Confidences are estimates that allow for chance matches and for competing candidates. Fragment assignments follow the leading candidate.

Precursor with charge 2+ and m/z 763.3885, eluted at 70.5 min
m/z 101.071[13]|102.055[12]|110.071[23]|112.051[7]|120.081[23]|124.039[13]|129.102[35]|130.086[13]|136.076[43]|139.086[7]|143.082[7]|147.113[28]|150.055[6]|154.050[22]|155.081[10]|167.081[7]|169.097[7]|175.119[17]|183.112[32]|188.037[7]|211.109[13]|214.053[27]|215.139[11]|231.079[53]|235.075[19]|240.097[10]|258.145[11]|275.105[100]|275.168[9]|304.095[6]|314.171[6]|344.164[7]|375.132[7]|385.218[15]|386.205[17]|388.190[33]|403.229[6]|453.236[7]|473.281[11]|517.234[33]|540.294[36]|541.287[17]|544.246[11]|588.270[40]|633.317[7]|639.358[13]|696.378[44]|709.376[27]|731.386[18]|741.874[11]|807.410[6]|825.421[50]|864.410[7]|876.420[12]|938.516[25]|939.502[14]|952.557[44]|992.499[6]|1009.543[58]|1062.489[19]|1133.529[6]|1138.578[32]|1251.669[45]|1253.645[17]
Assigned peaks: 147.11 [y1]; 275.17 [y2]; 403.23 [y3]; 540.29 [y4]; 639.36 [y5]; 696.38 [y6]; 825.42 [y7]; 1009.54 [y9]; 1138.58 [y10]; 1251.67 [y11]; 275.11 [b2]; 388.19 [b3]; 517.23 [b4]; 588.27 [b5]; 129.10 [y1-H2O]; 130.09 [y1-NH3]; 258.15 [y2-NH3]; 385.22 [y3-H2O]; 386.21 [y3-NH3]; 807.41 [y7-H2O]; 211.11 [b2-CH4SO]; 453.24 [b4-CH4SO]; 731.39 [precursor-CH4SO++]; 314.17 [int. LEA]; 101.07 [immonium Q]; 102.06 [immonium E]; 110.07 [immonium H]
Top hit: [Delta:H(2)C(2)]-TM[Oxidation]LEAIEGVHQQK (very likely, 90%)
Modified residues: an acetaldehyde adduct on the N-terminus and oxidation on M2
Monoisotopic mass: 1524.7606 Da
Source protein: Uncharacterized protein (D9Q98_003956, A0A9D4YXY1)
Neutral mass: 1524.762 Da
Stretches of unproven order: T1-M2

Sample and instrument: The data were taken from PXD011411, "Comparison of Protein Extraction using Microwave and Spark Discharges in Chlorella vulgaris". The sample was taken from Chlorella vulgaris. Conditions of this sample: material: whole cells; treatment: spark discharge; extract: pellet; time: directly processed. Cleaved with trypsin. Measured on Q Exactive (HCD).